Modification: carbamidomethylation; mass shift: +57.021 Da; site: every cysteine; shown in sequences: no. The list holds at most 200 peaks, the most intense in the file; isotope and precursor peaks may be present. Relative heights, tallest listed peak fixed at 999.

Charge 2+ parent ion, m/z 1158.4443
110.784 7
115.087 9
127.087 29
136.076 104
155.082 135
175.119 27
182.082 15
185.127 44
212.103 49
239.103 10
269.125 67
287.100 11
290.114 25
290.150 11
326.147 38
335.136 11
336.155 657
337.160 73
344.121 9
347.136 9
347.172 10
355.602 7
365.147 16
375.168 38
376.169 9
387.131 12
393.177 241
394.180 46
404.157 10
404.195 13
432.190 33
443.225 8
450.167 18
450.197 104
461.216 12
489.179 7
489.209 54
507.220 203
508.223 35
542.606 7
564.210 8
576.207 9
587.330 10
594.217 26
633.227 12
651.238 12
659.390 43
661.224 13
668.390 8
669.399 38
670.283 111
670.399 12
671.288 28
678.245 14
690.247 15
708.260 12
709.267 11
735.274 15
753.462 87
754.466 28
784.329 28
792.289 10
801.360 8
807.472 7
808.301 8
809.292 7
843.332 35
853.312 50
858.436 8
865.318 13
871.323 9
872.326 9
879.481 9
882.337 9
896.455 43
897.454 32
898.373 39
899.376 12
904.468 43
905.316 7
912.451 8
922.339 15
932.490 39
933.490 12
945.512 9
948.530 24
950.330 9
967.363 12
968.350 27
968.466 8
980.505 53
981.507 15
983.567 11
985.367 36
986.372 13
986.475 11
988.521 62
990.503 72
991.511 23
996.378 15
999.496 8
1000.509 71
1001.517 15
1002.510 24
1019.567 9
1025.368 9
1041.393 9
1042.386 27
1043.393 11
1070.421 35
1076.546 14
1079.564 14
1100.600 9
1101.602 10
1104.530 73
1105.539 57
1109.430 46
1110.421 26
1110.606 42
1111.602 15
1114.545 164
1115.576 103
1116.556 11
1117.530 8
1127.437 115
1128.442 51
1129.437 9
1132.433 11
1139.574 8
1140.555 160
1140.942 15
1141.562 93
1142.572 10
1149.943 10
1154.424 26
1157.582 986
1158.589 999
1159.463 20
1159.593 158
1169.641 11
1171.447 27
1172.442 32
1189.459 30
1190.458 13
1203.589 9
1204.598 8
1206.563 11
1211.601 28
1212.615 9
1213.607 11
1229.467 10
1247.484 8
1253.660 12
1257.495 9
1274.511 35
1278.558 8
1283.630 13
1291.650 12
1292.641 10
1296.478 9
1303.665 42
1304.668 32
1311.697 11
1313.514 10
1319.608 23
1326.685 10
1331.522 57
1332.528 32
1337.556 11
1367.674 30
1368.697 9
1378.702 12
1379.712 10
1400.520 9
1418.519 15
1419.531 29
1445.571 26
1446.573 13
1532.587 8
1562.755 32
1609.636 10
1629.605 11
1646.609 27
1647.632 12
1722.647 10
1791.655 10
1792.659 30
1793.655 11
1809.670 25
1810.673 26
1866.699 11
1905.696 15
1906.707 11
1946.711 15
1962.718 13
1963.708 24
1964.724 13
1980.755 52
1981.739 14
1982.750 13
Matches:
- GSYGGGDGGYNGFGGDGGNYGGGPGY 99%
Modifications: none; Elemental formula: C99H126N28O38; Theoretical neutral mass: 2314.8788 Da; Precursor error: -2.0 ppm; Backbone bonds with an ion: 18 of 25; Protein: Heterogeneous nuclear ribonucleoprotein A3 (HNRNPA3, P51991); Location: 258-283; Protein's organism: Homo sapiens
Annotated peaks: 182.082 y_1, 239.103 y_2, 336.155 y_3, 393.177 y_4, 450.197 y_5, 507.220 y_6, 670.283 y_7, 784.329 y_8, 898.373 y_10, 1070.421 y_12, 1127.437 y_13, 1274.511 y_14, 1331.522 y_15, 1445.571 y_16, 365.147 b_4, 594.217 b_7, 651.238 b_8, 708.260 b_9, 871.323 b_10, 985.367 b_11, 1042.386 b_12, 1189.459 b_13, 1418.519 b_16, 1532.587 b_18, 1646.609 b_19, 1809.670 b_20, 1866.699 b_21, 1980.755 b_23, 375.168 y_4-H2O, 996.378 y_11-NH3, 1109.430 y_13-H2O, 1257.495 y_14-NH3, 1313.514 y_15-H2O, 1647.632 y_18-H2O, 290.114 b_3-H2O, 347.136 b_4-H2O, 404.157 b_5-H2O, 576.207 b_7-H2O, 633.227 b_8-H2O, 690.247 b_9-H2O, 853.312 b_10-H2O, 967.363 b_11-H2O, 968.350 b_11-NH3, 1025.368 b_12-NH3, 1171.447 b_13-H2O, 1172.442 b_13-NH3, 1229.467 b_14-NH3, 1400.520 b_16-H2O, 1629.605 b_19-NH3, 1791.655 b_20-H2O, 1792.659 b_20-NH3, 1905.696 b_22-H2O, 1962.718 b_23-H2O, 1963.708 b_23-NH3, 843.332 a_10, 1149.943 parent-NH3 2+, 127.087 int GP-CO, 155.082 int GP, 212.103 int GGP, 269.125 int GGGP, 287.100 int GGGD, 335.136 int GYN, 344.121 int DGGN, 136.076 immonium Y, 337.160 y_3 iso1, 376.169 y_4-H2O iso1, 394.180 y_4 iso1, 508.223 y_6 iso1, 671.288 y_7 iso1, 709.267 b_9 iso1, 872.326 b_10 iso1, 899.376 y_10 iso1, 986.372 b_11 iso1, 1043.393 b_12 iso1, 1128.442 y_13 iso1, 1129.437 y_13 iso2, 1190.458 b_13 iso1, 1332.528 y_15 iso1, 1446.573 y_16 iso1, 1793.655 b_20-NH3 iso1, 1810.673 b_20 iso1, 1906.707 b_22-H2O iso1, 1964.724 b_23-NH3 iso1

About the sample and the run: Derived from Homo sapiens. Sample details: material: cells; strain: 143B.TK- and its rho0 derivative (mixed); method: SILAC labelling, Q Exactive; silac mix: rho0 cells versus parental 143B.TK- cells. Fragmentation type: HCD.